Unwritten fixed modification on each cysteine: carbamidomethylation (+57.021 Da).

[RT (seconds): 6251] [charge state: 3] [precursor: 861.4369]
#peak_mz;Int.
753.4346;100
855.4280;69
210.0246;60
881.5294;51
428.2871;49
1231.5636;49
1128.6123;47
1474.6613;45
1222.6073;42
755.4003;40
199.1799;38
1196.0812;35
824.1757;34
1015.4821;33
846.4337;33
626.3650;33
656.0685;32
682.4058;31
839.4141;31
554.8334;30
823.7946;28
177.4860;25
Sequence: RGDALIEMESEQDVQKALEKHR
Assignment confidence: strong
Modified residues: none
Elemental formula: C107H180N34O38S
Calculated mass: 2581.2918 Da
Explained intensity: 55%
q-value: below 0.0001
Identified fragments:
554.8334,y9^2+
626.3650,b6
682.4058,y5
753.4346,y6
755.4003,b7
855.4280,parent-H2O^3+
881.5294,y7
1015.4821,b9
1196.0812,b21-NH3^2+
1231.5636,b11
1474.6613,b13

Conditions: Species listed for the study: Homo sapiens and Mus musculus. Cleaved with trypsin. The data come from Q Exactive.